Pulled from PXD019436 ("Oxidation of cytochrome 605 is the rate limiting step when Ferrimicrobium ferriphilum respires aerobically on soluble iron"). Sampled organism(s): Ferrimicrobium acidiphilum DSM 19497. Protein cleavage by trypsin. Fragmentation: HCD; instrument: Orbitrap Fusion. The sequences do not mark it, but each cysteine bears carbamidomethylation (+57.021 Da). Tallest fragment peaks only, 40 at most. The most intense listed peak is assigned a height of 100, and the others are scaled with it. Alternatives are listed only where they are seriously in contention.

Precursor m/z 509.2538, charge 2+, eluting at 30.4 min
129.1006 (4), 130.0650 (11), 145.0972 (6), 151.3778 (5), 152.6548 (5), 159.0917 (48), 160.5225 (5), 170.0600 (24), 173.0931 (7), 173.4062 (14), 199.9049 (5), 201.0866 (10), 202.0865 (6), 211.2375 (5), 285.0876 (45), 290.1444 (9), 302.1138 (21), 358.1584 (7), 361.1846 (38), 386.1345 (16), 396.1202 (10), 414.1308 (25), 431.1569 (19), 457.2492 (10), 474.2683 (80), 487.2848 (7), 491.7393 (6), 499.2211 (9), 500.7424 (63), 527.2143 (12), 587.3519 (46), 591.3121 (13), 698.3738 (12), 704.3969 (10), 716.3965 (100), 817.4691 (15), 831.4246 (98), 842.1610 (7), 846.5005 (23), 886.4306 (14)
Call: WDELLARD (99%)
Molecular formula: C45H68N12O15 | Calculated monoisotopic mass: 1016.4927 Da | Cleavages seen: 6 of 7 | From protein: Pyruvate dehydrogenase E1 component (aceE, A0A0D8FY29) | Protein's organism: Ferrimicrobium acidiphilum | Precursor neutral mass: 1016.493 Da
Peak assignments: 159.09 (immonium W) | 290.14 (y2+) | 302.11 (b2+) | 361.18 (y3+) | 431.16 (b3+) | 474.27 (y4+) | 500.74 (precursor-NH3++) | 587.35 (y5+) | 716.40 (y6+) | 831.42 (y7+)